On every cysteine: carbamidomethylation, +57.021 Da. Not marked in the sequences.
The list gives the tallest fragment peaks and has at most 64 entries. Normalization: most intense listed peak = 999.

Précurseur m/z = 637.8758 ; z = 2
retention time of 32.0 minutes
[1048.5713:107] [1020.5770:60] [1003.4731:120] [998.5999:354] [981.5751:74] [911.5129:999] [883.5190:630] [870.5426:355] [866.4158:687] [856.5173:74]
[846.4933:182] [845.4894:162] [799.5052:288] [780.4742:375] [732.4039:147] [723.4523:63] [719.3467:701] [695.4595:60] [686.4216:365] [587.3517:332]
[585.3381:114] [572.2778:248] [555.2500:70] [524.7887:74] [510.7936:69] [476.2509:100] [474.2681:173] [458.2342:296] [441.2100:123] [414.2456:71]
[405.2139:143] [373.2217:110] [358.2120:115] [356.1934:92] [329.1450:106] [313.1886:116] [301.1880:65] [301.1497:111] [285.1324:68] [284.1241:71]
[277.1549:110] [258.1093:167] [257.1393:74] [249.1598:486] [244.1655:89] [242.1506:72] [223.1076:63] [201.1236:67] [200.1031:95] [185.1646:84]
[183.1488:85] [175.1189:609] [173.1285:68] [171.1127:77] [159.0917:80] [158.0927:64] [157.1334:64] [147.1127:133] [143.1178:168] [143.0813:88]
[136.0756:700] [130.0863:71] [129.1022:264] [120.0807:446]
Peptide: YIQALVLTPTR
Probability: 99%
Modified residues: none | Monoisotopic mass: 1273.7394 Da | Explained intensity: 35% | Bond coverage: 8 of 10 | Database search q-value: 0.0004 | Residues the ladder does not order: Y1-I2, P9-T10
Assigned peaks:
  136.08 imm(Y)
  158.09 y1-NH3
  175.12 y1
  249.16 a2
  277.15 b2
  313.19 internal IQA
  356.19 y3-NH3
  373.22 y3
  405.21 b3
  474.27 y4
  476.25 b4
  587.35 y5
  686.42 y6
  799.51 y7
  870.54 y8
  981.58 b9-H2O
  998.60 y9
Probable co-eluting peptide: AADAVLFGAVGGPK (2+), giving b2 143.08, y1 147.11, y2 244.17, b3 258.11, y3 301.19, b4 329.15, y4 358.21, y7 585.34, y8 732.40, y9 845.49

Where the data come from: For digestion, trypsin was used. MS/MS on Q Exactive HF, fragmentation by HCD.